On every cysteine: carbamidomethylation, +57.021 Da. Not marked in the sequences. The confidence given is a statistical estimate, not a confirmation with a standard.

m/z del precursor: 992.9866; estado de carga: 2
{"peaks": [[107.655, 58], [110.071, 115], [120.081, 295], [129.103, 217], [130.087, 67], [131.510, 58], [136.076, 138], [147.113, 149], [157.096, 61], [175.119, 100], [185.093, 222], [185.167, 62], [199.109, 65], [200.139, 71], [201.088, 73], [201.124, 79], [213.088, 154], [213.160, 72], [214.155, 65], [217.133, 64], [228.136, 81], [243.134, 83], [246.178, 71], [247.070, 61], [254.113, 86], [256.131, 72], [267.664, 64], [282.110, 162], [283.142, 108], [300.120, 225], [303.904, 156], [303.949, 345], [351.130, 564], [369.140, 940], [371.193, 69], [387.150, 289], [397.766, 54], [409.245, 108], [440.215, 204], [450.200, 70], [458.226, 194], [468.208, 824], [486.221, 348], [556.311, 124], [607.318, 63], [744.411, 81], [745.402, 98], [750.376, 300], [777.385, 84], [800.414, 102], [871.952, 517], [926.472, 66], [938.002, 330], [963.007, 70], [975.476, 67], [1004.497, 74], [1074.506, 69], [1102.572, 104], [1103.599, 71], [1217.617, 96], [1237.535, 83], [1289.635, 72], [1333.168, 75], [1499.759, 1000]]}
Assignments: 147.113: y1, 246.178: y2, 409.245: y3, 556.311: y4, 1102.572: y9, 1217.617: y10, 1499.759: y13, 750.376: y13^2+, 213.088: b2, 300.120: b3, 387.150: b4, 486.221: b5, 129.103: y1-H2O, 130.087: y1-NH3, 926.472: y17-H2O^2+, 282.110: b3-H2O, 369.140: b4-H2O, 468.208: b5-H2O, 185.093: a2, 458.226: a5, 283.142: int. PNA, 371.193: int. PSSV, 120.081: F immonium, 136.076: Y immonium
First choice: DPSSVPNADNAFTLFYVK
Match probability: 0.99
PTMs: none
Monoisotopic mass: 1983.9578 Da
Mass error: +0.4 ppm
Explained intensity: 57%
Cleavages seen: 10 of 17
Precursor neutral mass: 1983.959 Da
Residues whose order the peaks leave open: D1-P2, P6-A8, N10-L14

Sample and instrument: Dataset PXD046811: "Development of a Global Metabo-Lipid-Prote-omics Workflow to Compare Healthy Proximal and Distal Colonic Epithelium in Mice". The sample under study is from Mus musculus. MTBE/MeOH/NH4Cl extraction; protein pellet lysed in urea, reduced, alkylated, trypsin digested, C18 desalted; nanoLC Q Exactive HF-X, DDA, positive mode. Experimental condition: genotype: wild type; health: healthy. Peptides were produced with trypsin as the protease. Instrument = Q Exactive HF-X; fragmentation = HCD.